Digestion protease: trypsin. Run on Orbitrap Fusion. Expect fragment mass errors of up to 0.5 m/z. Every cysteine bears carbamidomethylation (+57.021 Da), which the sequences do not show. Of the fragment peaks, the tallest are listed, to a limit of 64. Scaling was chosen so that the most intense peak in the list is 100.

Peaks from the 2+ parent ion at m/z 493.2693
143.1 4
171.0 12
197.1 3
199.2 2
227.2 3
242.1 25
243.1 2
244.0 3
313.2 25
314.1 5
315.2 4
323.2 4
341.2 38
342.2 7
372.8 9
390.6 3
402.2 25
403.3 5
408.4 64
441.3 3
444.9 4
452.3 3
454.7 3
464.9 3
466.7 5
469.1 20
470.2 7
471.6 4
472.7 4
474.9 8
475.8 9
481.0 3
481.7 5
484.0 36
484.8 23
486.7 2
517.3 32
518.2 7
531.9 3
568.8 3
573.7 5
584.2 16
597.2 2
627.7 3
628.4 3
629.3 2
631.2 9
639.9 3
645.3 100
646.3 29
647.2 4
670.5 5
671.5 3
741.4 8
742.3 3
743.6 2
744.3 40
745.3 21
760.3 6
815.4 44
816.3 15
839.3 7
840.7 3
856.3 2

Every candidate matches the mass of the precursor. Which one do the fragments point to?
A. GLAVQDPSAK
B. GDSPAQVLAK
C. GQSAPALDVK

It is A, GLAVQDPSAK. The b and y ion matches total 15 for A, 4 for B and 3 for C.

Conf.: firm
Fragment assignments: 402.2 [y4], 517.3 [y5], 645.3 [y6], 744.3 [y7], 372.8 [y7^2], 815.4 [y8], 408.4 [y8^2], 171.0 [b2], 242.1 [b3], 341.2 [b4], 469.1 [b5], 584.2 [b6], 839.3 [b9], 452.3 [b5-NH3], 143.1 [a2], 313.2 [a4], 484.0 [parent-H2O^2], 403.3 [y4 iso1], 470.2 [b5 iso1], 518.2 [y5 iso1], 646.3 [y6 iso1], 745.3 [y7 iso1], 816.3 [y8 iso1]